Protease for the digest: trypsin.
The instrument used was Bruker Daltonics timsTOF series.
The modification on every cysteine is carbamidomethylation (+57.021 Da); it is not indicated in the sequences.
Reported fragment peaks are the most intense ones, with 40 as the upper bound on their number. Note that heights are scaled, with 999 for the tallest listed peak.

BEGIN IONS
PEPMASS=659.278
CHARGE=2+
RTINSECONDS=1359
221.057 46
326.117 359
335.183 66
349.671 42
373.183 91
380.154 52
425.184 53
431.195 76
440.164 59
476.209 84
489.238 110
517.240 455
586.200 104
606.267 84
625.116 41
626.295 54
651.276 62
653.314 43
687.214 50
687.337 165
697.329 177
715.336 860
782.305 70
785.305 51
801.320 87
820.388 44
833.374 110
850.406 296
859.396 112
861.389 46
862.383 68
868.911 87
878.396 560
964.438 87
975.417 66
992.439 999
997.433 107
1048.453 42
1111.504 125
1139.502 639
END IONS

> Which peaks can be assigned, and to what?
326.12 = y2; 440.16 = y3; 801.32 = y6; 373.18 = b3; 517.24 = b5; 715.34 = b7; 878.40 = b8; 992.44 = b9; 1139.50 = b10; 586.20 = y4-NH3; 697.33 = b7-H2O; 431.20 = b8-NH3++; 975.42 = b9-NH3; 489.24 = a5; 687.34 = a7; 850.41 = a8; 425.18 = internal YNF

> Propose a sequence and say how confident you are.
RTDGSPTYNFC (99%)

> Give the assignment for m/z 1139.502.
At m/z 1139.502 the ion is b10, which denotes the first 10 residues (RTDGSPTYNF), charge 1+.

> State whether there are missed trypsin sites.
It contains 1, located after R1.